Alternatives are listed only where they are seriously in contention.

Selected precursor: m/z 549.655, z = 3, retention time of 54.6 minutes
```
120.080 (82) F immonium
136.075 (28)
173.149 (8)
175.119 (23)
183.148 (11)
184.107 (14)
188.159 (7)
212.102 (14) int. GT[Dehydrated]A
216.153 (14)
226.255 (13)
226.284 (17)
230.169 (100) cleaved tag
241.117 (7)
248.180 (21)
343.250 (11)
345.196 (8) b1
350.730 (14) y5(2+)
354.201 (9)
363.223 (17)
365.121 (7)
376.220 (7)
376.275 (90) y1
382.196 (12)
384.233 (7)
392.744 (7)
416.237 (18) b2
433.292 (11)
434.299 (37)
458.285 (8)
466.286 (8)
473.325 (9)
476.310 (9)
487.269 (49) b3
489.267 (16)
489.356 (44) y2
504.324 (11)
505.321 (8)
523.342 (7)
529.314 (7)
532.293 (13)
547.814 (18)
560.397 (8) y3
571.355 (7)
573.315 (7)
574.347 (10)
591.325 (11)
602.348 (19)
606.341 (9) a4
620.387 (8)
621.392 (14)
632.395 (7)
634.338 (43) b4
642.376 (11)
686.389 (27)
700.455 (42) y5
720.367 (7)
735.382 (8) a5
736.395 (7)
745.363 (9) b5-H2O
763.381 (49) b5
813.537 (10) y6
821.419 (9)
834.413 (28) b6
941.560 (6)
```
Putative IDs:
1) [TMT6plex]-DAAFEALGT[Dehydrated]ALK[TMT6plex] [90%]
Share of listed intensity explained: 53% | Organism: Homo sapiens | Measured neutral mass: 1645.943 Da

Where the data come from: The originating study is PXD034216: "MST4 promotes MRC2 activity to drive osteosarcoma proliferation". The sample analysed here came from Homo sapiens. The digestion used trypsin. Mass spectrometer Orbitrap Fusion, fragmentation HCD.